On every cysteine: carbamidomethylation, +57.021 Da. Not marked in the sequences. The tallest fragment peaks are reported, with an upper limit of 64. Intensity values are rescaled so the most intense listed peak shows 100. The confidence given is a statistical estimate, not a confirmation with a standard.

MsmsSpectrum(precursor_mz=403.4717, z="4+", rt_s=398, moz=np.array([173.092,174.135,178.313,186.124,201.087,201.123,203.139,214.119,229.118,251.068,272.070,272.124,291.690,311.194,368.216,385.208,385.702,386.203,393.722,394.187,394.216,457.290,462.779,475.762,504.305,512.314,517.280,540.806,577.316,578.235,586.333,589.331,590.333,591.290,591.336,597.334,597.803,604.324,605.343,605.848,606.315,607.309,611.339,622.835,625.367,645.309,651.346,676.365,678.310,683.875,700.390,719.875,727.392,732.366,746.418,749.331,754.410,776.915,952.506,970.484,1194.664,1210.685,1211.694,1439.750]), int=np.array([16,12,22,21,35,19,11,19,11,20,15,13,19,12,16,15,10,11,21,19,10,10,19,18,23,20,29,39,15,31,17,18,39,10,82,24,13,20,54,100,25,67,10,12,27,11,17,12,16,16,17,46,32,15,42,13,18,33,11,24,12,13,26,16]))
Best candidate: RHGAPAAPSPPPRGSR (very likely, 90%)
PTMs: none
Theoretical neutral mass: 1609.8550 Da
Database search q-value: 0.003
Order not fixed by the main ion series: A4-A7, P8-P12, R13-G14
Identified fragments:
174.135 c1
311.194 c2
368.216 c3
385.208 c12+++
475.762 y9++
577.316 c12++
622.835 z13++
651.346 z14++
683.875 c14++
719.875 z15++
727.392 c15++
1439.750 z15+H

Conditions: Sample source (organism): Homo sapiens. Sample conditions: material: frontal cortex; clinical group: Alzheimer disease; extract: sarkosyl-insoluble Tau fraction. The protein sample was treated with trypsin for digestion. MS2 spectra: EThcD, acquired on Orbitrap Fusion Lumos.